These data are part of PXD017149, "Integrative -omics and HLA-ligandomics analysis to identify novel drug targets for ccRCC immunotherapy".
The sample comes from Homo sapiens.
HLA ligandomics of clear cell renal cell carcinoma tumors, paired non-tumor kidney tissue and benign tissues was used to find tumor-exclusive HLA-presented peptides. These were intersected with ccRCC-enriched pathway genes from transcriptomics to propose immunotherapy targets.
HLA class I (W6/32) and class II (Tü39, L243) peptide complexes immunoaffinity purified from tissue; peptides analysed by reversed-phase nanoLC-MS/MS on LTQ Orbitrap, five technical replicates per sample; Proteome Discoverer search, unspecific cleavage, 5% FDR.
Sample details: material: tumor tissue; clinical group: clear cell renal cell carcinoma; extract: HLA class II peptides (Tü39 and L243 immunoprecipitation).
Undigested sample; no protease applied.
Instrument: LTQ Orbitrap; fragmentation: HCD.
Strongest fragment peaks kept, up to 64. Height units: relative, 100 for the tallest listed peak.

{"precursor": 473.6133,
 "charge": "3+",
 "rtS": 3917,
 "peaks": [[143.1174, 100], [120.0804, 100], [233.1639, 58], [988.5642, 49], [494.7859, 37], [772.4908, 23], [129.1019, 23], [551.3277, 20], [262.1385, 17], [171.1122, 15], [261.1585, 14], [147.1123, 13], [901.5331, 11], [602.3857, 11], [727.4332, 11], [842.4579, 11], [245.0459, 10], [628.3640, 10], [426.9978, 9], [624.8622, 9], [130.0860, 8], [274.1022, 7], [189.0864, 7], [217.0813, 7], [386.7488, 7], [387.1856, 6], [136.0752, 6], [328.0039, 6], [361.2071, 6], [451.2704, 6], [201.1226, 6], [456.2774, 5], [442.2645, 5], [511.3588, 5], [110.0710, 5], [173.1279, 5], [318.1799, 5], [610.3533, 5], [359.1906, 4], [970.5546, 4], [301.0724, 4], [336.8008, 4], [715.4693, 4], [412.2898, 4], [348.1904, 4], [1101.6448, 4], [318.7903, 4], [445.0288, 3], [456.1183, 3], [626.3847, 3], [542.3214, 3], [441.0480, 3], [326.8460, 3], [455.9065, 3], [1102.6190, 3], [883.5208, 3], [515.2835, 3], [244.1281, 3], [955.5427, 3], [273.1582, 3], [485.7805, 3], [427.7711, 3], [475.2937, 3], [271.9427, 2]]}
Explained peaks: y(1) at 147.11, y(2) at 262.14, y(3) at 361.21, y(5) at 602.39, y(6) at 715.47, y(7) at 772.49, y(7)^2 at 386.75, y(8) at 901.53, y(8)^2 at 451.27, y(9) at 988.56, y(9)^2 at 494.79, y(10) at 1101.64, y(10)^2 at 551.33, y(11)^2 at 624.86, b(2) at 171.11, b(3) at 318.18, y(1)-18 at 129.10, y(1)-17 at 130.09, y(2)-18 at 244.13, y(4)-18 at 456.28, y(8)-18 at 883.52, y(8)-18^2 at 442.26, y(9)-18 at 970.55, y(9)-18^2 at 485.78, y(10)-18^2 at 542.32, a(2) at 143.12, int(LS-28) at 173.13, int(SE-28) at 189.09, int(LS) at 201.12, int(SE) at 217.08, int(LF-28) at 233.16, int(LF) at 261.16, int(SEG) at 274.10, int(FLS) at 348.19, int(LSEG) at 387.19, int(GLKL) at 412.29, immonium F at 120.08
Match: GLFLSEGLKLVDK (confidence 99%)
PTMs: none
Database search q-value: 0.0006
Protein: Alpha-1-antitrypsin (SERPINA1, P01009)
Protein positions: 141-153
Precursor neutral mass: 1417.818 Da
Residues whose order the peaks leave open: G1-L2, K9-L10